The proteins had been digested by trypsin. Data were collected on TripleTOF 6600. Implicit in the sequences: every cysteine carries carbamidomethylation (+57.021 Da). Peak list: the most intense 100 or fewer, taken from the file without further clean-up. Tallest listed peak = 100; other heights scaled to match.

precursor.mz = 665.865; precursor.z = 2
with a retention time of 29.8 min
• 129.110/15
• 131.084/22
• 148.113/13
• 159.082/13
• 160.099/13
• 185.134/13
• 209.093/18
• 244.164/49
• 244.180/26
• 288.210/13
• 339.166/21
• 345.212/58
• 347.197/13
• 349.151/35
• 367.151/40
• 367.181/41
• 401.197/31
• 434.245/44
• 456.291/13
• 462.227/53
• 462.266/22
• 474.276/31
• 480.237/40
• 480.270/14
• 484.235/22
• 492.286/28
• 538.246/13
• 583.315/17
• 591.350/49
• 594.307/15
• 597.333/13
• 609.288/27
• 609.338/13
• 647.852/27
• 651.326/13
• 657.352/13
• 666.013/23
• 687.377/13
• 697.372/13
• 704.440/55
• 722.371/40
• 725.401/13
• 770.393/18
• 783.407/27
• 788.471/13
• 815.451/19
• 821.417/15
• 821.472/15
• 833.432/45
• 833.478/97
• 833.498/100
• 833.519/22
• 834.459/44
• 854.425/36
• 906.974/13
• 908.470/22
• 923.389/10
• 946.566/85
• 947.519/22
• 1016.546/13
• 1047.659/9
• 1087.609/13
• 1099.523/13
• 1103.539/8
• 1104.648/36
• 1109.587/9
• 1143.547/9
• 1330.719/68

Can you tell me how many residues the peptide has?
It contains 12 residues.

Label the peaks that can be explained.
y(2) 244.164 | y(3) 345.212 | y(4) 492.286 | y(5) 591.350 | y(6) 704.440 | y(7) 833.478 | y(8) 946.566 | y(10) 1104.648 | y(4)-H2O 474.276 | y(7)-H2O 815.451 | y(10)-NH3 1087.609 | b(2)-H2O 209.093 | b(5)-H2O 480.237 | b(6)-H2O 609.288 | b(7)-H2O 722.371 | p-NH3^2+ 657.352

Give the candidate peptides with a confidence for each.
* EPGTIELVFTPK - 0.99

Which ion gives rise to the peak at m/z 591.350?
m/z: 591.350 | Ion: y(5) | Description: the last 5 residues (VFTPK), charge 1+

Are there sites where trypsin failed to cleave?
There are none.

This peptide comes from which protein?
isocitrate dehydrogenase (NADP(+)) (T265_05892, A0A074ZJ18), residues 251 to 262; it is shared, with other genes numbering 1.